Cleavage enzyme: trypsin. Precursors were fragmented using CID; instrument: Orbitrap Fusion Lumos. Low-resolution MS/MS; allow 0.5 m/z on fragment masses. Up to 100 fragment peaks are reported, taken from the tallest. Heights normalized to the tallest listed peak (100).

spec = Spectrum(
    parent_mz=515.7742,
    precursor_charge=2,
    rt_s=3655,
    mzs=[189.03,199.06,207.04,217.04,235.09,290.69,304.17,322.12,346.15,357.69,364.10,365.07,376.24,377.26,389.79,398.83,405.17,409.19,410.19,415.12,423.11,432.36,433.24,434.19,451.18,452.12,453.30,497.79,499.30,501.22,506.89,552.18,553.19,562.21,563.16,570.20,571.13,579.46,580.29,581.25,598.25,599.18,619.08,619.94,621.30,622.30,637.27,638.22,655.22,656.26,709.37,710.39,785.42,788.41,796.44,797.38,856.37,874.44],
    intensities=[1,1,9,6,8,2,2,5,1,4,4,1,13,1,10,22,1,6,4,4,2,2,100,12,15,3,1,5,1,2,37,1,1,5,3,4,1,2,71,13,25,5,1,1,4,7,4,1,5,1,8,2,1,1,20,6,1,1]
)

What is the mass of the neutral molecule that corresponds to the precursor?
1029.534 Da, obtained as 2 × (m/z − 1.00728).

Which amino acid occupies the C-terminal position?
Lysine [K].

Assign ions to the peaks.
376.24 is y1, 433.24 is y2, 580.29 is y3, 709.37 is y4, 796.44 is y5, 398.83 is y5(2+), 235.09 is b2, 322.12 is b3, 451.18 is b4, 598.25 is b5, 655.22 is b6, 389.79 is y5-H2O(2+), 217.04 is b2-H2O, 637.27 is b6-H2O, 207.04 is a2, 570.20 is a5, 506.89 is precursor-H2O(2+), 377.26 is y1 13C, 434.19 is y2 13C, 452.12 is b4 13C, 581.25 is y3 13C, 599.18 is b5 13C, 638.22 is b6-H2O 13C, 656.26 is b6 13C, 710.39 is y4 13C, 797.38 is y5 13C

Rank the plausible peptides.
SFSEFGK(tmt) (prob. 99%)